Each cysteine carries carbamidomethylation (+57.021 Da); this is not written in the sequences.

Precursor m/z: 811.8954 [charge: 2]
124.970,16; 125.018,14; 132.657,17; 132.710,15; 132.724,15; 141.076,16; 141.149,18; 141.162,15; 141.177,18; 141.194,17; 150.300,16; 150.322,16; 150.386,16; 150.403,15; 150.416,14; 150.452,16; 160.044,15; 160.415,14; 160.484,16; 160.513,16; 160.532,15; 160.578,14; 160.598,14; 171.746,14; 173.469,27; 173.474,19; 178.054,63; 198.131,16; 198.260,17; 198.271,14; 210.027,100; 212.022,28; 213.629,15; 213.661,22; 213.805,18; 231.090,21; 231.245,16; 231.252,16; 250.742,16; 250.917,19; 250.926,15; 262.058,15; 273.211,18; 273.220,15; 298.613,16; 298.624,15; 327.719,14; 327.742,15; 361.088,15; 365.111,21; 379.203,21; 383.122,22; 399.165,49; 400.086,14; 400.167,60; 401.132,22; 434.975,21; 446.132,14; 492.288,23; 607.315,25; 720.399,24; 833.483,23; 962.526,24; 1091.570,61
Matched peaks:
  379.203 y3
  401.132 b4-H2O
  492.288 y4
  607.315 y5
  720.399 y6
  833.483 y7
  962.526 y8
  1091.570 y9
Peptide matches:
* EDSSIEEIIDLMTK: confident, 99%
Modified residues: none | Molecular formula: C68H115N15O28S | Share of listed intensity explained: 16% | Precursor neutral mass: 1621.776 Da

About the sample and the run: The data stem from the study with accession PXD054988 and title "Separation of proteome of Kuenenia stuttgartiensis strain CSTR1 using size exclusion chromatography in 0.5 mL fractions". Material from Candidatus Kuenenia stuttgartensis was analysed. Conditions of this sample: run type: fraction series; strain: CSTR1; material: cell extract; extract: size exclusion fraction F18 (0.5 mL); fraction: F18. The sample was digested using trypsin. Acquisition: HCD on Orbitrap Fusion.